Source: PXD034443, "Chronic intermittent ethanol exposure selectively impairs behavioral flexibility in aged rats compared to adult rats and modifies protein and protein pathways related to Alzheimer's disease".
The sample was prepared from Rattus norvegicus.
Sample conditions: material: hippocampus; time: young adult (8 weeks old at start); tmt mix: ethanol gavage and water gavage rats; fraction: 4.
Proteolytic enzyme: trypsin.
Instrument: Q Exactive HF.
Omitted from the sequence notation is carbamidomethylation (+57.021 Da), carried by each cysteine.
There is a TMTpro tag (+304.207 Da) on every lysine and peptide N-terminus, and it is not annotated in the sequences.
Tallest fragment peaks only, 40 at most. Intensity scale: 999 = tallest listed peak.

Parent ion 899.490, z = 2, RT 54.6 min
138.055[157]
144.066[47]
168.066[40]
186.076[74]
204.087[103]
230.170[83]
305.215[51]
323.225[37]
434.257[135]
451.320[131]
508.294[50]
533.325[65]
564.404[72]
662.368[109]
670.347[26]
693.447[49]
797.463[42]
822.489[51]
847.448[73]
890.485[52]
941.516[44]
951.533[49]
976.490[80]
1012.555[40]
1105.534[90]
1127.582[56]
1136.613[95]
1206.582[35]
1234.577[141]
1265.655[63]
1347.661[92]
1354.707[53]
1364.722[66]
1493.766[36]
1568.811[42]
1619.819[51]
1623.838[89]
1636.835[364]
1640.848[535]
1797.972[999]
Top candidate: EVEGQEEELK (99%)
Formula: C65[13C]14H130N14[15N]4O28 | Intensity explained: 56% | Cleavages seen: 8 of 9 | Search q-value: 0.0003 | Organism: Rattus norvegicus | Precursor neutral mass: 1796.965 Da
Marked peaks: whole tag (305.215), b1+ (434.257), y1+ (451.320), b2+ (533.325), y2+ (564.404), b3+ (662.368), y3+ (693.447), y4+ (822.489), b5+ (847.448), p-H2O++ (890.485), y5+ (951.533), b6+ (976.490), b7+ (1105.534), y7+ (1136.613), a8+ (1206.582), b8+ (1234.577), y8+ (1265.655), b9+ (1347.661), y9+ (1364.722), p+ (1797.972)